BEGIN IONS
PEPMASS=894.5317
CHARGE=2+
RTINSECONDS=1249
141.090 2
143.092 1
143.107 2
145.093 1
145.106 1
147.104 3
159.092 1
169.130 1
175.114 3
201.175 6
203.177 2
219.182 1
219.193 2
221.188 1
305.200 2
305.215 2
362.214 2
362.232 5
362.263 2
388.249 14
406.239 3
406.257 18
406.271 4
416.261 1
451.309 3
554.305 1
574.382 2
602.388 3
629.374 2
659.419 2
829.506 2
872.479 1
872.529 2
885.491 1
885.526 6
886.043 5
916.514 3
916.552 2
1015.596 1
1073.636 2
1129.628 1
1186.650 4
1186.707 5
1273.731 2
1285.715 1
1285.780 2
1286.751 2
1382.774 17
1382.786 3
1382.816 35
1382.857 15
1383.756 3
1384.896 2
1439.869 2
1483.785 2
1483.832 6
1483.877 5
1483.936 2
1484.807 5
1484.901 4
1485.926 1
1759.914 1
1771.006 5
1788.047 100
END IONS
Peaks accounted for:
- 406.239: y7-H2O++
- 406.257: b1
- 416.261: y3
- 574.382: a3
- 602.388: b3
- 629.374: y5
- 872.529: b7
- 885.526: prec-H2O++
- 916.514: y8
- 1015.596: y9
- 1129.628: y11
- 1186.650: y12
- 1285.715: y13
- 1382.774: y14
- 1483.785: b13-NH3
ID: (+304.21)-TPVGGGVSSLNVQLR [confident]
Molecular formula: C70[13C]7H134N23[15N]O24
Precursor mass error: +15.7 ppm
Intensity explained: 20%
Cleavages seen: 8 of 14
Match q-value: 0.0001
Observed mass: 1787.049 Da
Order not fixed by the main ion series: S8-L10, N11-V12, Q13-R15

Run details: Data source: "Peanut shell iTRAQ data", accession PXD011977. The sample under study is from Arachis hypogaea. Protein digestion was performed with trypsin. MS used: TripleTOF 5600.